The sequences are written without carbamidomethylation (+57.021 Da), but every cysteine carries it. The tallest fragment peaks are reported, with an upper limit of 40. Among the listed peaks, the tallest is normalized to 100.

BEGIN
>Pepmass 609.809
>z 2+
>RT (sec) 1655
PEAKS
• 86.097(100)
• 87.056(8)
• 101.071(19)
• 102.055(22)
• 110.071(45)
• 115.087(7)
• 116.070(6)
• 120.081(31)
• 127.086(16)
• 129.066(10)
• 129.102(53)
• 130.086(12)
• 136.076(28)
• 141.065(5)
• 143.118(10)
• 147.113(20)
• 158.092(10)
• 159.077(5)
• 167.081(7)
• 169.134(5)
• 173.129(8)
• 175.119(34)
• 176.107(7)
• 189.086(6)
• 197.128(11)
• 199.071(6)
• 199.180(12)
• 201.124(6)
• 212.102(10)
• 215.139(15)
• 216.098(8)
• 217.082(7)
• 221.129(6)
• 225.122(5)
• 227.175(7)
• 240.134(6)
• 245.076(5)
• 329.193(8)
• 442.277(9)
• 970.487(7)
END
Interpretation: FTPNTTDLPGR
Estimated confidence: 90%
Molecular formula: C53H83N15O18; Theoretical neutral mass: 1217.6041 Da; Intensity explained: 35%; Bond coverage: 4 of 10; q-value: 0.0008; Precursor neutral mass: 1217.603 Da; Order not shown by the fragments: F1-T2, P3-D7, P9-G10
Fragment annotation:
- 175.119: y1
- 329.193: y3
- 442.277: y4
- 970.487: y9
- 158.092: y1-NH3
- 221.129: a2
- 86.097: imm. L/I
- 87.056: imm. N
- 120.081: imm. F

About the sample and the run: Proteins were subjected to digestion with trypsin. Ions fragmented via HCD.